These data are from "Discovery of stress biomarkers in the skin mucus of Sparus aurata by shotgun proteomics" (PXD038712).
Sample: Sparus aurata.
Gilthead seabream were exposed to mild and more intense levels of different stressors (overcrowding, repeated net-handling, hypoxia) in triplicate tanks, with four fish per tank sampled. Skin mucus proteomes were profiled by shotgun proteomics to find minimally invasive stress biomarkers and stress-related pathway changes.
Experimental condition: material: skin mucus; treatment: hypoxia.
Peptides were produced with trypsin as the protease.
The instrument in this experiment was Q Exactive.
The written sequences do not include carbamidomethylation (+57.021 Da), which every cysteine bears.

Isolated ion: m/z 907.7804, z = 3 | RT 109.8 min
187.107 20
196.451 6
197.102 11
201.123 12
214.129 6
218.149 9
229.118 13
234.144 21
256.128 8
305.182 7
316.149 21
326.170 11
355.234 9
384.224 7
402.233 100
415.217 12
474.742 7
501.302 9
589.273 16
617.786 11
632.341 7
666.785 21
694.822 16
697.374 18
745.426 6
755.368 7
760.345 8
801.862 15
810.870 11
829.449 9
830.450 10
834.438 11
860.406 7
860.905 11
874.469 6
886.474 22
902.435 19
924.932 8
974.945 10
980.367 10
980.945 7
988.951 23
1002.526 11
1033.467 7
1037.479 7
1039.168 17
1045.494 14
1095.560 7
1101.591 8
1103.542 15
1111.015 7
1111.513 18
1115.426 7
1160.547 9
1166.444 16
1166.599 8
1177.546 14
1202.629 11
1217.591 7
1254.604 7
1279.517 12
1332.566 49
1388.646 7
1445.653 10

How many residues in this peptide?
It has 26 residues.

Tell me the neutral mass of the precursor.
2720.319 Da [(m/z − 1.00728) × 3].

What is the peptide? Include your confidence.
GRPAPAFHNNDGPGMTVQEIMVPASK
ID confidence: secure

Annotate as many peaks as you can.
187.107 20 ?
196.451 6 ?
197.102 11 b2-NH3
201.123 12 TV internal
214.129 6 b2
218.149 9 ?
229.118 13 ?
234.144 21 y2
256.128 8 PAS internal
305.182 7 y3
316.149 21 ?
326.170 11 ?
355.234 9 ?
384.224 7 y4-H2O
402.233 100 y4
415.217 12 ?
474.742 7 b9^2
501.302 9 y5
589.273 16 b11^2
617.786 11 b12^2
632.341 7 y6
666.785 21 ?
694.822 16 b14^2
697.374 18 b7
745.426 6 y7
755.368 7 ?
760.345 8 b15^2
801.862 15 b16-H2O^2
810.870 11 b16^2
829.449 9 ?
830.450 10 ?
834.438 11 b8
860.406 7 b17^2
860.905 11 b17^2 M+1
874.469 6 y8
886.474 22 ?
902.435 19 ?
924.932 8 ?
974.945 10 ?
980.367 10 ?
980.945 7 ?
988.951 23 b19^2
1002.526 11 y9
1033.467 7 ?
1037.479 7 ?
1039.168 17 ?
1045.494 14 b20^2
1095.560 7 ?
1101.591 8 y10
1103.542 15 ?
1111.015 7 b21^2
1111.513 18 b21^2 M+1
1115.426 7 ?
1160.547 9 b22^2
1166.444 16 ?
1166.599 8 ?
1177.546 14 b11
1202.629 11 y11
1217.591 7 ?
1254.604 7 y24^2
1279.517 12 ?
1332.566 49 ?
1388.646 7 b14
1445.653 10 ?
Probably mixed in: MDKEETMDWILPSDYDHAEAEAK, charge 3, m/z 908.73; its peaks: y2 (218.15) | y7 (755.37) | b8 (980.37) | b9 (1166.44) | y12 (1332.57) | y13 (1445.65)